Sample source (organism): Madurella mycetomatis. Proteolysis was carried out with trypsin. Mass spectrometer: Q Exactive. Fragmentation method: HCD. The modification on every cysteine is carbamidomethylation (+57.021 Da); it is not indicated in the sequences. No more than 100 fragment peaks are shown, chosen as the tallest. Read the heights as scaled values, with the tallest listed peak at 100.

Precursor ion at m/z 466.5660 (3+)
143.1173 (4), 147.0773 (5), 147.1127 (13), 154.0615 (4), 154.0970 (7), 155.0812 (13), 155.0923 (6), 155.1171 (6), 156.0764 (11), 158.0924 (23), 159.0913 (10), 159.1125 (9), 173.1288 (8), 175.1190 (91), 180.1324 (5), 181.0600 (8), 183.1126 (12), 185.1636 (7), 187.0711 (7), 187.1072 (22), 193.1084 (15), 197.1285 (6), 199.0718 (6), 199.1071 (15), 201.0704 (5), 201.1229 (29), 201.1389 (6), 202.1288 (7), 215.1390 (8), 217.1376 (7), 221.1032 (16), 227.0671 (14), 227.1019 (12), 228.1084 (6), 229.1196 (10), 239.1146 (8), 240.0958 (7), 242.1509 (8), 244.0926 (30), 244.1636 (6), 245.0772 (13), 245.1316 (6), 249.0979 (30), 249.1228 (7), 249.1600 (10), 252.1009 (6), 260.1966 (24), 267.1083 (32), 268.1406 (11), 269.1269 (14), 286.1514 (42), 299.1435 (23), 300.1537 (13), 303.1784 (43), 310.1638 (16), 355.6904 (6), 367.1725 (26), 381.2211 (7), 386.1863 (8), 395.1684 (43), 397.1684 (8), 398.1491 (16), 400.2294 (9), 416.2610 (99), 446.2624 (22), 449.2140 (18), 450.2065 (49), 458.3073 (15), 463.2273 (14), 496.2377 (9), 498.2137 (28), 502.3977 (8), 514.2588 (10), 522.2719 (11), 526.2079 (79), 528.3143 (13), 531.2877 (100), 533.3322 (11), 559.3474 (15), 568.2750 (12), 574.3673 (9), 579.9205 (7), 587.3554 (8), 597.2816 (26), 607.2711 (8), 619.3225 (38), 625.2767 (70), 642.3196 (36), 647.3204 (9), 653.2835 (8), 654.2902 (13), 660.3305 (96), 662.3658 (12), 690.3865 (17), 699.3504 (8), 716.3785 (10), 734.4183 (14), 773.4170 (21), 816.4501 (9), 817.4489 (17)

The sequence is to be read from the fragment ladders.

The precursor sits at m/z 466.5660 with charge 3+, so the neutral mass is 1396.676 Da.

The y series is read from the C-terminus and starts from water plus a proton (19.018):
y1 175.1190: +156.1012 = R
y2 303.1784: +128.0594 = Q
y3 416.2610: +113.0826 = L/I
y4 531.2877: +115.0267 = D
y5 660.3305: +129.0428 = E
y6 773.4170: +113.0865 = L/I
Remainder from the last y ion to MH+: 624.27 = a gap, not read here

From the N-terminus, the b series, with one proton (1.007) as its origin:
b(n) 395.1684: +394.1611 = a gap, not read here
b(n) 526.2079: +131.0395 = M
b(n) 625.2767: +99.0688 = V

Partial sequence: <gap 394.1611>MVLEDLQR. Any L could be I.

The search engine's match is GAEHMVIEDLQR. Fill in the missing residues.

GAEH accounts for the 394.1611 gap (calc. 394.160).
Calculated mass 1396.677 Da; observed 1396.676 Da.

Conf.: 0.99
Fragment annotation: 158.0924 -> y1-NH3; 175.1190 -> y1; 201.1229 -> int(DL-CO); 202.1288 -> int(DL-CO) iso1; 227.0671 -> int(ED-H2O); 229.1196 -> int(DL); 239.1146 -> int(EH-CO); 240.0958 -> b3-H2O; 242.1509 -> int(LQ); 245.0772 -> int(ED); 249.0979 -> int(EH-H2O); 267.1083 -> int(EH); 286.1514 -> y2-NH3; 303.1784 -> y2; 367.1725 -> a4; 395.1684 -> b4; 398.1491 -> int(EHM); 416.2610 -> y3; 498.2137 -> a5; 514.2588 -> y4-NH3; 526.2079 -> b5; 531.2877 -> y4; 597.2816 -> a6; 607.2711 -> b6-H2O; 625.2767 -> b6; 642.3196 -> y5-H2O; 660.3305 -> y5; 699.3504 -> prec(2+); 773.4170 -> y6